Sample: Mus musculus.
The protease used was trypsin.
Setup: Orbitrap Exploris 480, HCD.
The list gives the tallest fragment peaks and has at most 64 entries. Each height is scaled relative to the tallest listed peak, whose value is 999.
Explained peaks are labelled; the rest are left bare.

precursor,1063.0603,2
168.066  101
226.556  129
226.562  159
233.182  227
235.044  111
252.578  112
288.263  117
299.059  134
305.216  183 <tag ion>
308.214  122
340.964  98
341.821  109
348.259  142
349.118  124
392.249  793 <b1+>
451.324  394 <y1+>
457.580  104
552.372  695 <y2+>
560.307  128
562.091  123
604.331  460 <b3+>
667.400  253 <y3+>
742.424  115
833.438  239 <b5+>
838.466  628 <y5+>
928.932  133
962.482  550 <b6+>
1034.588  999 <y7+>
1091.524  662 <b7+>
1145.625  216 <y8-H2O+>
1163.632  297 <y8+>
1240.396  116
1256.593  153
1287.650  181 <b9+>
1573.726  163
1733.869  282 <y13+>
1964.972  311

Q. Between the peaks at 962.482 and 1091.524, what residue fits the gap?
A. The gap is 129.042, which matches glutamate (E), residue mass 129.043.

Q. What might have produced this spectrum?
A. [TMTpro]-SPDTQEEPVGNDTK[TMTpro]
Assignment confidence: high, 99%

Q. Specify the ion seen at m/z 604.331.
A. At m/z 604.331: b3+, corresponding to the first 3 residues (SPD), charge 1+.

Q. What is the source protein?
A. Nucleolar GTP-binding protein 2 (Gnl2, Q99LH1), residues 581 to 594.

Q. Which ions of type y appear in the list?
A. y1, y2, y3, y5, y7, y8 and y13.

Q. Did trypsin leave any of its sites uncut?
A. No missed sites.